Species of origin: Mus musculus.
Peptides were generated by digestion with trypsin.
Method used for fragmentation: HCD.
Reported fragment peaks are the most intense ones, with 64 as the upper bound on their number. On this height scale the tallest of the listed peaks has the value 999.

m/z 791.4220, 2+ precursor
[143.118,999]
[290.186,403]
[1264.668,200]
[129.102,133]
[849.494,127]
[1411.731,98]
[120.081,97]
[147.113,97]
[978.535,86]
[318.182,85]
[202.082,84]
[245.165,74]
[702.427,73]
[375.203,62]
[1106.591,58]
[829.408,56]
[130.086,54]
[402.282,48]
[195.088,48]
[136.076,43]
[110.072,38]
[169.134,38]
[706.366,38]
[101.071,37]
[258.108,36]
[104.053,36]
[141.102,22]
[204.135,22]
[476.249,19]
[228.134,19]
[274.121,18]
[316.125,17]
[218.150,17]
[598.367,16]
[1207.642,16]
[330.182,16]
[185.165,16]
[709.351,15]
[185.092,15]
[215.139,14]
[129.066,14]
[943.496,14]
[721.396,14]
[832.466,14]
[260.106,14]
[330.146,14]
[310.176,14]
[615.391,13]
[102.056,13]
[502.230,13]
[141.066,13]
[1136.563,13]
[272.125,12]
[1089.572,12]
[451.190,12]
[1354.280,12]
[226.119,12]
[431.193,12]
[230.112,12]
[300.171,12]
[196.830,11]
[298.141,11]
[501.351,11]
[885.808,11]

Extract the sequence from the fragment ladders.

Neutral mass 1580.829 Da (precursor m/z 791.4220, 2+).

y ladder (C-terminus first), start = water + proton (19.018):
y1 147.113: +128.095 = K
y3 402.282: +255.169 = possibly R + V (order not shown)
y4 501.351: +99.069 = V
y5 615.391: +114.040 = N
y6 702.427: +87.036 = S
y7 849.494: +147.067 = F
y8 978.535: +129.041 = E
y9 1106.591: +128.056 = Q
y10 1207.642: +101.051 = T
y11 1264.668: +57.026 = G
y12 1411.731: +147.063 = F
From the last y ion to the intact peptide (MH+): 170.11 = L/I with the terminal +57.02

With a proton (1.007) as the starting point, the b ladder from the N-terminus reads:
b ion 318.182: +317.175 = a gap, left open
b ion 375.203: +57.021 = G
b ion 476.249: +101.046 = T

Combined: [Carbamidomethyl]-LFGTQEFSNV{255.169}K. These steps give only the mass of each gap. Each L may be isoleucine.

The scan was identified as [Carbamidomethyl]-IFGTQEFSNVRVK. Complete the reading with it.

255.169: RV, 255.170 by calculation
The whole peptide comes to 1580.831 Da, against 1580.829 measured.

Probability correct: 0.85
Peaks accounted for: immonium Q = 101.07, immonium E = 102.06, immonium F = 120.08, y1-H2O+ = 129.10, y1-NH3+ = 130.09, a1+ = 143.12, y1+ = 147.11, int. SN = 202.08, int. TQ = 230.11, int. QE = 258.11, a2+ = 290.19, b2-H2O+ = 300.17, b2+ = 318.18, b3+ = 375.20, y3+ = 402.28, b4+ = 476.25, y4+ = 501.35, y5-NH3+ = 598.37, y5+ = 615.39, y6+ = 702.43, y12++ = 706.37, y7-NH3+ = 832.47, y7+ = 849.49, y8+ = 978.54, y9-NH3+ = 1089.57, y9+ = 1106.59, y10+ = 1207.64, y11+ = 1264.67, y12+ = 1411.73